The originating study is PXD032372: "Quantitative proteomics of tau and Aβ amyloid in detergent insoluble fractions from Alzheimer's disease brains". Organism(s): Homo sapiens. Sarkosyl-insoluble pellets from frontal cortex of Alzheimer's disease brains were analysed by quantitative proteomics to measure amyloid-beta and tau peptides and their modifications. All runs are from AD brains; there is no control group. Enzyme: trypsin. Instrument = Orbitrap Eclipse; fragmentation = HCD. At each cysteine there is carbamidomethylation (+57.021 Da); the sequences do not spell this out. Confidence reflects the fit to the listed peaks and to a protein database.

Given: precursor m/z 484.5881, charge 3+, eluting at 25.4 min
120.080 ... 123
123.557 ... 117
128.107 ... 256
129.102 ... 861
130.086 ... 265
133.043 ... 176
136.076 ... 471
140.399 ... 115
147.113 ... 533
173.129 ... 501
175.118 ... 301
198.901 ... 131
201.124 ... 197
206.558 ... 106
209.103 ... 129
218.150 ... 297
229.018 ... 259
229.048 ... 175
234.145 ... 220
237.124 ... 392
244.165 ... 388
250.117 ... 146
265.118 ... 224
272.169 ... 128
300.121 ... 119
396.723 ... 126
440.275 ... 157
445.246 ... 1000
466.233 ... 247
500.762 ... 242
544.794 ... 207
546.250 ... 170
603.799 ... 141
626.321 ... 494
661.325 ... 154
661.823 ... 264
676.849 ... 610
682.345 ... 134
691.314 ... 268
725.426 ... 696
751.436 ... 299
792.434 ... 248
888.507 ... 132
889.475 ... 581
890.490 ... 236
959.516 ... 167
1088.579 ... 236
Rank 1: VTYEAHKEYLAK (99%)
Chemical formula: C67H102N16O20 | Calculated monoisotopic mass: 1450.7456 Da | Precursor mass error: -2.2 ppm | Bond coverage: 8 of 11 | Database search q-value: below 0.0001 | Organism: Homo sapiens | Order not shown by the fragments: K7-L10
Peak labels:
mz,ion
129.10,y1-18
130.09,y1-17
136.08,immonium Y
147.11,y1
173.13,a2
201.12,b2
218.15,y2
544.79,y9^2
546.25,b5-18
626.32,y10^2
676.85,y11^2
751.44,y6
888.51,y7
959.52,y8
1088.58,y9